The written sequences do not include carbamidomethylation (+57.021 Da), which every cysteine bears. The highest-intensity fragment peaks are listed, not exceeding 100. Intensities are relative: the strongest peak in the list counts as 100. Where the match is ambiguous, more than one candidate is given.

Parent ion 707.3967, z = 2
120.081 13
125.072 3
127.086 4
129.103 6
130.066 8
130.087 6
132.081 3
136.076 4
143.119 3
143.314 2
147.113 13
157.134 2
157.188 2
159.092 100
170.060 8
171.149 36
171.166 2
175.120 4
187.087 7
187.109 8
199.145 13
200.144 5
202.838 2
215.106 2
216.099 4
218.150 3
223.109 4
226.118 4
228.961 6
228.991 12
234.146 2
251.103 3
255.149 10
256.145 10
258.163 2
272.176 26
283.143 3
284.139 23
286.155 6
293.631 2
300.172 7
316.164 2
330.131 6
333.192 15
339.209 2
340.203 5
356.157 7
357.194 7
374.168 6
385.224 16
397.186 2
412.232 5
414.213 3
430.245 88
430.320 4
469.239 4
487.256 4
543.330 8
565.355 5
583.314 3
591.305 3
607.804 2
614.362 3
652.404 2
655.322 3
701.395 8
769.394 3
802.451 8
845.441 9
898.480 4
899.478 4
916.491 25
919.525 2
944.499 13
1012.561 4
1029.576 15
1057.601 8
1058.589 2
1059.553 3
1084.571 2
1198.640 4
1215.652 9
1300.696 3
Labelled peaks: y1 +K (147.11), y2 +W (333.19), y3 +P (430.25), y4 +I (543.33), y5 +A (614.36), y6 +S (701.40), y7 +T (802.45), y8 +N (916.49), y9 +L (1029.58), y10 +W (1215.65), b2 +VV (199.15), b3 +W (385.22), y1-H2O (129.10), y1-NH3 (130.09), y2-NH3 (316.16), y3-H2O (412.23), y8-H2O (898.48), a2 (171.15), int NT (216.10), int PW-CO (256.15), int VW-CO (258.16), int WL-CO (272.18), int PW (284.14), int VW (286.16), int WL (300.17), int NTSA (374.17), int WLN (414.21), imm. W (159.09), y8-H2O isotope (899.48)
Top hit: VVWLNTSAIPWK, high, 99%
Mods: none; Calculated mass: 1412.7816 Da; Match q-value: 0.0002; Residues the ladder does not order: none
Likely also present: LGWIVADEEIIR (2+), giving y1 (175.12), b3 (357.19), y7 (845.44), y8 (944.50), y11 (1300.70)

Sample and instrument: Recorded for this sample: organism: Metallosphaera javensis; material: whole cells; treatment: none (host monoculture). Proteolysis was carried out with trypsin. MS/MS on Orbitrap Exploris 480, fragmentation by HCD.